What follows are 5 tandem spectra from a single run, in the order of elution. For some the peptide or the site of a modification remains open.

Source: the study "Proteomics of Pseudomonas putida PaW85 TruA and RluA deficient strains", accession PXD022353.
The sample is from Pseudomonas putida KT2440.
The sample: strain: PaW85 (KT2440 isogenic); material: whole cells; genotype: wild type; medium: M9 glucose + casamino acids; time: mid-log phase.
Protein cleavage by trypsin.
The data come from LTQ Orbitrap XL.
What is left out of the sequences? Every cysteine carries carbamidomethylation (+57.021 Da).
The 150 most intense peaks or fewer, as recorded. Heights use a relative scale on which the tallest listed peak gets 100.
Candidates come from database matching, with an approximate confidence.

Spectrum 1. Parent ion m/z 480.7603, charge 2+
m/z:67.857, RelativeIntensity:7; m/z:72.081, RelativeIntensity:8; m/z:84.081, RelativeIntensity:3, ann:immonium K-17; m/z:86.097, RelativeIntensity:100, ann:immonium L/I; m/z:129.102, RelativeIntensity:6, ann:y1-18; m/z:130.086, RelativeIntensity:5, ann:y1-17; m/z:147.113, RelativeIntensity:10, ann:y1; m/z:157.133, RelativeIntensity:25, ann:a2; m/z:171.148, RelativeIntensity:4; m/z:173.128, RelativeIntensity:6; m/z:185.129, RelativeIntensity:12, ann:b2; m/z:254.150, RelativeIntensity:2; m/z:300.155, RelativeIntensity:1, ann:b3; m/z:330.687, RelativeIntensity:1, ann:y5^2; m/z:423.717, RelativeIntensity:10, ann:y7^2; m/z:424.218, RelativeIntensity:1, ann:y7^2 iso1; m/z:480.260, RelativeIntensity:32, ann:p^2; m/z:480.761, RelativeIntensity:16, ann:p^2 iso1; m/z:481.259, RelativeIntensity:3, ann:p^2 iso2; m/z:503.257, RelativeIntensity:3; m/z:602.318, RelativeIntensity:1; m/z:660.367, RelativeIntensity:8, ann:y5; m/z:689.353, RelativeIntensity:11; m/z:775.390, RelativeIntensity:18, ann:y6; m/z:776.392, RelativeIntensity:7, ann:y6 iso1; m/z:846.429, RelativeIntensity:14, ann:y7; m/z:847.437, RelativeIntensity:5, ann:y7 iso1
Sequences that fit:
1. LADERLDK via the M+1 peak, 98%
Intensity explained: 87% | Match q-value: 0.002 | Measured neutral mass: 959.506 Da (M+1 peak)

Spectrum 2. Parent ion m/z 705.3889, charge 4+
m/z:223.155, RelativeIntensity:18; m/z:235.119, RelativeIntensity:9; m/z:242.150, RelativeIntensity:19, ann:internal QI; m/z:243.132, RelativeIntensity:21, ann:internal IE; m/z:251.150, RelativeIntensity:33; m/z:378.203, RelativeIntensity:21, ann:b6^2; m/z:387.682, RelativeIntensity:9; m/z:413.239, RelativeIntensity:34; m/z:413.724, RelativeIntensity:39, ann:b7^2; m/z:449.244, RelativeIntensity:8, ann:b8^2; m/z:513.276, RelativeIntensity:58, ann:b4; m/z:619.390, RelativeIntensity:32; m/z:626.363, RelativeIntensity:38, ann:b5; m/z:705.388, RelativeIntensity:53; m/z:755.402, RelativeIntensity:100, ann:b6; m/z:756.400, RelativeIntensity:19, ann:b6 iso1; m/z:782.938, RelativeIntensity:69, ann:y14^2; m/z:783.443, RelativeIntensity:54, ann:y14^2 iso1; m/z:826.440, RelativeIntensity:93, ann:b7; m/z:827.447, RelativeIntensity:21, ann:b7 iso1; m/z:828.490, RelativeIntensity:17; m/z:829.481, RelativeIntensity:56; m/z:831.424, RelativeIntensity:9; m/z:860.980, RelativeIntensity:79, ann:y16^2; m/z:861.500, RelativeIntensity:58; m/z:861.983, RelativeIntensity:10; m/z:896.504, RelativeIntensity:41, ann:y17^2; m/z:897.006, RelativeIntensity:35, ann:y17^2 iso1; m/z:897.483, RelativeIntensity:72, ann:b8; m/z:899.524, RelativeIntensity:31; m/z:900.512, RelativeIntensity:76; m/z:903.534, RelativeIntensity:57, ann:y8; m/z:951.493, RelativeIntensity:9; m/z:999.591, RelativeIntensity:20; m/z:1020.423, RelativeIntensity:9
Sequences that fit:
1. RDQIIEAAQAGVN(deam)GYVVKPFTAQVLK via the M+2 peak, 90%
Intensity explained: 63% | Measured neutral mass: 2817.526 Da (M+2 peak)

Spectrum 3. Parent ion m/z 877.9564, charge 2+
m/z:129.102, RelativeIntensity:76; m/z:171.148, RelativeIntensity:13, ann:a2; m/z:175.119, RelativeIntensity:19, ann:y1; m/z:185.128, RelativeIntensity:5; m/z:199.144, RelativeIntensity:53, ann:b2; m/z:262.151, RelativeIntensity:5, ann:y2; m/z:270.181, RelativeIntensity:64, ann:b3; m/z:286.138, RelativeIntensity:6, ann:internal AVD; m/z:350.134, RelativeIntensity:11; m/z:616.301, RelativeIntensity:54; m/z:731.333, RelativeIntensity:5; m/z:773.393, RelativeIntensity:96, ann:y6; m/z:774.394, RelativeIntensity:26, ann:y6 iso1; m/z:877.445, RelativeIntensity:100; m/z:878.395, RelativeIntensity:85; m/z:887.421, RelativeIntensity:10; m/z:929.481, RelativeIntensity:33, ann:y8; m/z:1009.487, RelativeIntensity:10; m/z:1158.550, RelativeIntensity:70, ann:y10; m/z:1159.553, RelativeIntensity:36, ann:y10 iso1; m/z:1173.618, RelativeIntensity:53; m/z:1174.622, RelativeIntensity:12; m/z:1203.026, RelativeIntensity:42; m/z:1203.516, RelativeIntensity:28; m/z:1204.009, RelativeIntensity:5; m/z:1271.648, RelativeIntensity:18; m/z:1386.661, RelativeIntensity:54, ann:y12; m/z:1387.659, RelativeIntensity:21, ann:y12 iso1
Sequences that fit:
1. VVAVDINN(deam)GVPVWESR, 85%
2. VVAVDIN(deam)NGVPVWESR, 10%
The fragments leave the site open.
Intensity explained: 49% | Measured neutral mass: 1753.898 Da

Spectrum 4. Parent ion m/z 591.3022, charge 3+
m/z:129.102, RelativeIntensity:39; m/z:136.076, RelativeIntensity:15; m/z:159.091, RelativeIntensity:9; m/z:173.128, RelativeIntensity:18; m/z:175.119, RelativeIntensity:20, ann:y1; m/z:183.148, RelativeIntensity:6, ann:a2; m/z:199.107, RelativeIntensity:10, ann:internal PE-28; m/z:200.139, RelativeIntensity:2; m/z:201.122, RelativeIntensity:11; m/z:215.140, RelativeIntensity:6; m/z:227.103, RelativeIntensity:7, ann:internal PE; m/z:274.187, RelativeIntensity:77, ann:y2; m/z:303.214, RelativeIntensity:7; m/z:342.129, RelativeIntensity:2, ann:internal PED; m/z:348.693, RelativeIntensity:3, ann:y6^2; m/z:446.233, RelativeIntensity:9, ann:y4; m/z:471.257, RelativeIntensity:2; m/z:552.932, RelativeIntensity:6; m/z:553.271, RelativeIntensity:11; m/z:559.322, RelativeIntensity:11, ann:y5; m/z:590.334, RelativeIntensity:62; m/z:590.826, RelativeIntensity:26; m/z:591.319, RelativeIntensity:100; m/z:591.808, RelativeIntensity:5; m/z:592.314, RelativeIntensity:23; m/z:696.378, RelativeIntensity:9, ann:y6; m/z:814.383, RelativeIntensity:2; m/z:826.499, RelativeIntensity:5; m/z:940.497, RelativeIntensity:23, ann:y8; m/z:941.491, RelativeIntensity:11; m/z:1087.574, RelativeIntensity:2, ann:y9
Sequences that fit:
1. LPEDEVFPFHIGDVR via the M+2 peak, 70%
2. LPDDEIFPFHIGDVR via the M+2 peak, 25%
More than one peptide fits the precursor and some of the fragments.
Measured neutral mass: 1770.885 Da (M+2 peak)

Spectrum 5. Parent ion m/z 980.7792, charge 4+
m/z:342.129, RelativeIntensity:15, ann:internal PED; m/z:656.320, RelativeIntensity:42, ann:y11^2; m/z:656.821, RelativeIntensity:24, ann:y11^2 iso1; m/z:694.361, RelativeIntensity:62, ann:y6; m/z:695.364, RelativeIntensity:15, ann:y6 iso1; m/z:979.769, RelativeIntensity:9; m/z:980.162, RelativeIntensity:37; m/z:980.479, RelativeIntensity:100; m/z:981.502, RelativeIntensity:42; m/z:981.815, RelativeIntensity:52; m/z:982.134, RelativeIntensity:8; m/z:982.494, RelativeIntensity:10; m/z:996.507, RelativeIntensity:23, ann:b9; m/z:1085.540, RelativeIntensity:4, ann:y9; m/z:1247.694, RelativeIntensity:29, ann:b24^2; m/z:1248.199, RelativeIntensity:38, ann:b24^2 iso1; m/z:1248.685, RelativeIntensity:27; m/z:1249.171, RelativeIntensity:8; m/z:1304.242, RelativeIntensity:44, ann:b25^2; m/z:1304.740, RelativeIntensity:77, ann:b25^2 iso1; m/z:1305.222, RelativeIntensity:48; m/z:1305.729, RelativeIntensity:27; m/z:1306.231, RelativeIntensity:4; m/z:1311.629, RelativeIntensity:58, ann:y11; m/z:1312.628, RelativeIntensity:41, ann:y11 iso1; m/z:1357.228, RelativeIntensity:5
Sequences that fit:
1. KGTQPNLEQPLGGGPEINLRLPALIPEDYLPDVHAR via the M+2 peak, 60%
Measured neutral mass: 3919.088 Da (M+2 peak)